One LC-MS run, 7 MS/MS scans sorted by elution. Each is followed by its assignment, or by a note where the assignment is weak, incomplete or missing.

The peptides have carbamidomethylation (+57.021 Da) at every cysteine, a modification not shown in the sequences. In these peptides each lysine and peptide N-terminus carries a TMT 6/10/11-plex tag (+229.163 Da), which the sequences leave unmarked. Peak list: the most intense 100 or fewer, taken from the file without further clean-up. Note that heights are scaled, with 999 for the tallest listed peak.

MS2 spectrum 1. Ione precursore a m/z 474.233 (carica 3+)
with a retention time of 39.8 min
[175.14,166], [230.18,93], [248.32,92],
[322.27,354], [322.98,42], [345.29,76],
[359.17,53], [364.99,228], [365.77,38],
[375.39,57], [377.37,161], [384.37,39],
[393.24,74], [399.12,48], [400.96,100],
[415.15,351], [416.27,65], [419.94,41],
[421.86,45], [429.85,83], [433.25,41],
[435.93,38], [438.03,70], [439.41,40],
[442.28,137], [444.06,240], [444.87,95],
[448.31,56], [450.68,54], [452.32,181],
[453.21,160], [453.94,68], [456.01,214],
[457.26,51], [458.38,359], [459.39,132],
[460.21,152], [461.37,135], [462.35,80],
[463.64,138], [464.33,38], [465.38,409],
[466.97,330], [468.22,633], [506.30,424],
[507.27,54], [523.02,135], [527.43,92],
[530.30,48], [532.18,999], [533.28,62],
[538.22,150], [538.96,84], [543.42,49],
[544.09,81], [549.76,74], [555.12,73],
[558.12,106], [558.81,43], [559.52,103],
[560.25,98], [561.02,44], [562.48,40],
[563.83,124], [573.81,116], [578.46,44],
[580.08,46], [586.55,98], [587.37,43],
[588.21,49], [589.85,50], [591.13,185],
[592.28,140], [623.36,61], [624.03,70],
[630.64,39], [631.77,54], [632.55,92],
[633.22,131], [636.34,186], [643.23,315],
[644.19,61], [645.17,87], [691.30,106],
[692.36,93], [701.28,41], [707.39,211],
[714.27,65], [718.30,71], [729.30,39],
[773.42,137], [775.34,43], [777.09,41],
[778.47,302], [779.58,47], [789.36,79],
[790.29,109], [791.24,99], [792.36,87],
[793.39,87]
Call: EYNAAHEAMR
Estimated confidence: good, 95%
Modifications: only the fixed ones | Elemental formula: C57[13C]4H94N17[15N]O19S | Calculated monoisotopic mass: 1419.6768 Da | Share of listed intensity explained: 36% | Taxon: Paratrimastix pyriformis
Explained peaks:
y1 175.14
y5++ 322.27
y3 377.37
y7++ 393.24
b6++ 458.38
p-H2O+++ 468.22
y4 506.30
y4 isotope 507.27
b7++ or y9-H2O++ 523.02
y9++ 532.18
b3 636.34
y5 643.23
y5 isotope 644.19
b4 707.39
b5 778.47
b5 isotope 779.58

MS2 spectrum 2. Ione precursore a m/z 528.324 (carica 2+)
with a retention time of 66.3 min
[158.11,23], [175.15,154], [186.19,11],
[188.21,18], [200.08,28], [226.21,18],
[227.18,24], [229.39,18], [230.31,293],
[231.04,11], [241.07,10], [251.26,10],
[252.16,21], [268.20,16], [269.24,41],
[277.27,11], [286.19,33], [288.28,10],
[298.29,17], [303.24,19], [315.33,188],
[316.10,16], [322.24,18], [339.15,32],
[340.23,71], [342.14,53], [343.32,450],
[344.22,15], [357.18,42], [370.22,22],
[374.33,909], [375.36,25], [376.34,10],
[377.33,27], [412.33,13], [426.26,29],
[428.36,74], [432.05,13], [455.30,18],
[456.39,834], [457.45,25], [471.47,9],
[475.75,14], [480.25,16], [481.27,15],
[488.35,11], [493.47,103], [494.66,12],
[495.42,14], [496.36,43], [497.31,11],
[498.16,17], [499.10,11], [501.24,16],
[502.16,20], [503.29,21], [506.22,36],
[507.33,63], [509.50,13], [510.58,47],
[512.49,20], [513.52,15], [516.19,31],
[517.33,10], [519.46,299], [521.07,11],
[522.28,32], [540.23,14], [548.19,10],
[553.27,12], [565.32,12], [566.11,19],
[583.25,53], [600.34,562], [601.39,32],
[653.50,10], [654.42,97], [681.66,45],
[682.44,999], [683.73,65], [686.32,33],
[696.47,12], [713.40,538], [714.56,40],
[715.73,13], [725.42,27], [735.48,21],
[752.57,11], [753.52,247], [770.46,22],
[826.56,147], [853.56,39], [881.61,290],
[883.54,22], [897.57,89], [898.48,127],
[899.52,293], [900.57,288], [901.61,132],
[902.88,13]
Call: IIPEAQR
Estimated confidence: good, 90%
Modifications: only the fixed ones | Elemental formula: C44[13C]4H83N12[15N]O13 | Calculated monoisotopic mass: 1054.6338 Da | Share of listed intensity explained: 66% | Taxon: Paratrimastix pyriformis
Explained peaks:
y1-NH3 158.11
y1 175.15
y4++ 252.16
y2-NH3 286.19
a1 315.33
b1 343.32
y3 374.33
y3 isotope 375.36
a2 428.36
b2 456.39
b2 isotope 457.45
y4 503.29
p-H2O++ 519.46
y5-NH3 583.25
y5 600.34
y5 isotope 601.39
b4 682.44
y6 713.40
y6 isotope 714.56
b5-H2O 735.48
b5 753.52
a6 853.56
b6 881.61

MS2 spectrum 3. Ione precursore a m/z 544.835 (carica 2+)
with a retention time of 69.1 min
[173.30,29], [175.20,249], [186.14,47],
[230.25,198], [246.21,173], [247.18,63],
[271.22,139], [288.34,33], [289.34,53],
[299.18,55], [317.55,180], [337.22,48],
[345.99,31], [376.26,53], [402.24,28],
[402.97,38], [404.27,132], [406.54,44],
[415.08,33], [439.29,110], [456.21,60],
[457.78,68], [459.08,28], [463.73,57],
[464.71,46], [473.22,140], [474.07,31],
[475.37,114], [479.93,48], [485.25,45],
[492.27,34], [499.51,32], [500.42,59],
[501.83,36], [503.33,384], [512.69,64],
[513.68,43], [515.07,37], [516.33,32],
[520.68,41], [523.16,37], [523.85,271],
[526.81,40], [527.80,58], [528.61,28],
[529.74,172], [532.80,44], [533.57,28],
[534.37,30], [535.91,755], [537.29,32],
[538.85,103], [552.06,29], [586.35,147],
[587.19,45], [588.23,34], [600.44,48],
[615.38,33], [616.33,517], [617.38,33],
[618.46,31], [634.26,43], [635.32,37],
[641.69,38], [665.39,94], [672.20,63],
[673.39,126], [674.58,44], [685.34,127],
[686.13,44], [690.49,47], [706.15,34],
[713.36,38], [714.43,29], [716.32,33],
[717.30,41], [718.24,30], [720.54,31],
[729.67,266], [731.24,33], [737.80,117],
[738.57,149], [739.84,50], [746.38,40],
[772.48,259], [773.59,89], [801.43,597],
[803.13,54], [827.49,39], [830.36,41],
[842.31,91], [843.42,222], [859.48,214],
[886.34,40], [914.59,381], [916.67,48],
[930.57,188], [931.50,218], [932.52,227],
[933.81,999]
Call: SSVIGQLR
Estimated confidence: good, 95%
Modifications: only the fixed ones | Elemental formula: C44[13C]4H86N13[15N]O14 | Calculated monoisotopic mass: 1087.6552 Da | Share of listed intensity explained: 41% | Taxon: Paratrimastix pyriformis
Explained peaks:
y1 175.20
y2-NH3 271.22
y2 288.34
a2 376.26
b2 404.27
y4 473.22
y4 isotope 474.07
a3 475.37
b3-H2O 485.25
b3 503.33
p-H2O++ 535.91
y5 586.35
y5 isotope 587.19
b4 616.33
b4 isotope 617.38
b5 673.39
b5 isotope 674.58
y6 685.34
y7 772.48
y7 isotope 773.59
b6 801.43
b7 914.59

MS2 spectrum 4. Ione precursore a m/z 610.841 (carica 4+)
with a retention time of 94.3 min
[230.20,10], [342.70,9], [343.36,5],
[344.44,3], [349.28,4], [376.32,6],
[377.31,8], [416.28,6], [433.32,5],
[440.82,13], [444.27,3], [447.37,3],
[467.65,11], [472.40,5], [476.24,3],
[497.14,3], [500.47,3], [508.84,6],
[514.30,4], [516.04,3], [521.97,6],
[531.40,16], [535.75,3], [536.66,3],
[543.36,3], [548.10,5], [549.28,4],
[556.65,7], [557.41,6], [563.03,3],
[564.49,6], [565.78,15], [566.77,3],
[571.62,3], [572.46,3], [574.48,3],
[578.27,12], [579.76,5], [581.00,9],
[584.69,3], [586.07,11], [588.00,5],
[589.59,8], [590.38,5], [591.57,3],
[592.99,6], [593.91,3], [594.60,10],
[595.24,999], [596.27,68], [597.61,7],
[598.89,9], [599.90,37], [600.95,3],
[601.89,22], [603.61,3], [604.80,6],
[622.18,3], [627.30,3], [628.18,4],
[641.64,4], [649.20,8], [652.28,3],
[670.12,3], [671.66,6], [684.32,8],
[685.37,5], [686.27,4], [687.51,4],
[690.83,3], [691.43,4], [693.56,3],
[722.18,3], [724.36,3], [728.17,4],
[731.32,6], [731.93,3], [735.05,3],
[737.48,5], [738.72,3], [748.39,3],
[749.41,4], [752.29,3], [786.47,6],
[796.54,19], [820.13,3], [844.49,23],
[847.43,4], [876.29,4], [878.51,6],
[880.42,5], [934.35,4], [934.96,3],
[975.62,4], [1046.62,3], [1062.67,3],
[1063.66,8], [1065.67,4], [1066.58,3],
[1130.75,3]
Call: unassigned

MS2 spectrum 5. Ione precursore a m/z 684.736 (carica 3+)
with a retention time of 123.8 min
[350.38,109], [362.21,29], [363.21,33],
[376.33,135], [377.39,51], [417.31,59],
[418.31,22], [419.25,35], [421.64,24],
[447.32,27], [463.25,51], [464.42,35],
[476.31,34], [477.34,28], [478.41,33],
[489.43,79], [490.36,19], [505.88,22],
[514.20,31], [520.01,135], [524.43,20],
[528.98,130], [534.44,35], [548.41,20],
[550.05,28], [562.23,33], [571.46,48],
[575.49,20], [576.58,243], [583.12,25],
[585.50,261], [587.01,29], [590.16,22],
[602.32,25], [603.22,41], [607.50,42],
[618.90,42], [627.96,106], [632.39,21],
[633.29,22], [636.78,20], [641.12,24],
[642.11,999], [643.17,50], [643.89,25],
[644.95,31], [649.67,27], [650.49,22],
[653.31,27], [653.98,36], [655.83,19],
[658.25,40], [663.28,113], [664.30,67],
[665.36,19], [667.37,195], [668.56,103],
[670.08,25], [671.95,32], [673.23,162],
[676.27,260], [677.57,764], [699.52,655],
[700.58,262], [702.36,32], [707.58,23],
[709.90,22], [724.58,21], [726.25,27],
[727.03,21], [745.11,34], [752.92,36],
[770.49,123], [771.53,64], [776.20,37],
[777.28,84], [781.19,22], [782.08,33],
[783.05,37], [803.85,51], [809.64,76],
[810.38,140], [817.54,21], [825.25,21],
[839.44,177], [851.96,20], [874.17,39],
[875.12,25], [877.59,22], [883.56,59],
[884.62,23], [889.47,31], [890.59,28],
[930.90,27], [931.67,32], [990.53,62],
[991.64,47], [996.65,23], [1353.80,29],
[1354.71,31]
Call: CAEHDLTLLAPLIK
Estimated confidence: firm, 98%
Modifications: only the fixed ones | Elemental formula: C87[13C]8H160N20[15N]2O25S | Calculated monoisotopic mass: 2051.1855 Da | Share of listed intensity explained: 58% | Taxon: Paratrimastix pyriformis
Explained peaks:
y4++ 350.38
a1 362.21
y1 376.33
y2 489.43
y2 isotope 490.36
b7-H2O++ 520.01
b7++ 528.98
b8-H2O++ 576.58
b8++ or y3-NH3 585.50
b3 590.16
b9++ 642.11
y10++ 663.28
b10++ 677.57
y4 699.52
y4 isotope 700.58
y5 770.49
y5 isotope 771.53
b13++ 839.44
y6 883.56
y6 isotope 884.62
y7 996.65
b10 1353.80
b10 isotope 1354.71

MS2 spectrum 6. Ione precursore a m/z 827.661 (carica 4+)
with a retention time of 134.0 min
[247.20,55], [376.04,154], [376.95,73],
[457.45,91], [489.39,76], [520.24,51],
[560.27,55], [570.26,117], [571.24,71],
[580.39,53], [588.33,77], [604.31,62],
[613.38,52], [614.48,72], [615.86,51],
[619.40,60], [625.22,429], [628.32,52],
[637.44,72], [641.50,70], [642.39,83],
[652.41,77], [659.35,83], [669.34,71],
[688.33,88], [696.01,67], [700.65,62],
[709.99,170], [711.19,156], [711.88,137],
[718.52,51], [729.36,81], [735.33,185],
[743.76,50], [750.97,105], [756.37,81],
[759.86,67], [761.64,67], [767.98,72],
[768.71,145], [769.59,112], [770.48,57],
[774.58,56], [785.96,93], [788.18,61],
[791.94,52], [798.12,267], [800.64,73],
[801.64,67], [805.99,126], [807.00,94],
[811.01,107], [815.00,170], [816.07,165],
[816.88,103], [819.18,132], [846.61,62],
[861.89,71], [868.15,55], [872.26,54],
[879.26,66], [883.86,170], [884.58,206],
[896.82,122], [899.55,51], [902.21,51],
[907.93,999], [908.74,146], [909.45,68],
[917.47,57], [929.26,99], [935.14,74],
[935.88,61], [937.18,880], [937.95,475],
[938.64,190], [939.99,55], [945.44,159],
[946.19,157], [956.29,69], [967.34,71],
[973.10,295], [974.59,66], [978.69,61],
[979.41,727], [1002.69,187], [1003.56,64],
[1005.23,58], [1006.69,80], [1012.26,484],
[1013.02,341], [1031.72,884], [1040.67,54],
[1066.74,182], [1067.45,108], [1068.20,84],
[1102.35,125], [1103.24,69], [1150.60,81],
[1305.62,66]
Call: not identified

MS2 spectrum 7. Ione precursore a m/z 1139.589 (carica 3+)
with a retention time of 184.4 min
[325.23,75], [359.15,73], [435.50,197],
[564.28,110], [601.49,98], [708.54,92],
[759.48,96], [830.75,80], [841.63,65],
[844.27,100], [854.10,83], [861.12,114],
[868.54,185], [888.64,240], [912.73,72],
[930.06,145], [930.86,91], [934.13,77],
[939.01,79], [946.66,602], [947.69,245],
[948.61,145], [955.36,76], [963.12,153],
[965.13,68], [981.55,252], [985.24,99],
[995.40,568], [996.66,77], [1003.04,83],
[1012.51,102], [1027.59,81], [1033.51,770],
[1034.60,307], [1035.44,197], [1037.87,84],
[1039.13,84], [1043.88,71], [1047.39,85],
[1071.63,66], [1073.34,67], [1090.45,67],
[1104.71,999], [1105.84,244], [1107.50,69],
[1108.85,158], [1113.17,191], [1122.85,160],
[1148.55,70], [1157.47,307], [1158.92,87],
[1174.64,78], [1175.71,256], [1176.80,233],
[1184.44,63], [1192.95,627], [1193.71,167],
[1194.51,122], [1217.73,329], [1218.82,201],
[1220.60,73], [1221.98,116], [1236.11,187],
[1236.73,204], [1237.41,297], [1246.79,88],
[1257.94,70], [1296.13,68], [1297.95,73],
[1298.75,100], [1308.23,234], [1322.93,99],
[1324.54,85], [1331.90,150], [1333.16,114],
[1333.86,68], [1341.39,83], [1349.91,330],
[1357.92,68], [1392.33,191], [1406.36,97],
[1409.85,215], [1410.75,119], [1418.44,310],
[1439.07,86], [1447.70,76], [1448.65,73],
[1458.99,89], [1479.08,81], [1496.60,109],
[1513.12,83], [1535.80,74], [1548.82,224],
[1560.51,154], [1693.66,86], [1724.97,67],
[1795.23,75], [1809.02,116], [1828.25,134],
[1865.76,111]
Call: TDSSWQGILTETGSTTLSFAASPLTAEIFR
Estimated confidence: good, 90%
Modifications: only the fixed ones | Elemental formula: C149[13C]4H239N36[15N]O51 | Calculated monoisotopic mass: 3415.7350 Da | Share of listed intensity explained: 46% | Taxon: Paratrimastix pyriformis
Explained peaks:
y3 435.50
y4 564.28
y16-H2O++ 854.10
b15-H2O++ 888.64
b16-H2O++ 939.01
y8 946.66
y8 isotope 947.69
y9 1033.51
y9 isotope 1034.60
b18-H2O++ 1039.13
y10 1104.71
y10 isotope 1105.84
y22++ or b20++ 1157.47
y11 1175.71
y11 isotope 1176.80
b21++ 1192.95
b9 1217.73
b9 isotope 1218.82
b22++ 1236.11
y12 1322.93
b24++ 1341.39
y13 1409.85
y13 isotope 1410.75
b26-H2O++ 1418.44
b11 1447.70
b11 isotope 1448.65
b12 1548.82
y16 1724.97

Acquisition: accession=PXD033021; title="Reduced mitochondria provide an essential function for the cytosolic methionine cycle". The sample derives from Paratrimastix pyriformis. Experimental condition: material: cells; tmt channels: differential centrifugation subcellular fractions (LOPIT). Protein cleavage by trypsin. Tandem mass spectra were obtained on Orbitrap Fusion by means of CID fragmentation. Expect fragment mass errors of up to 0.5 m/z.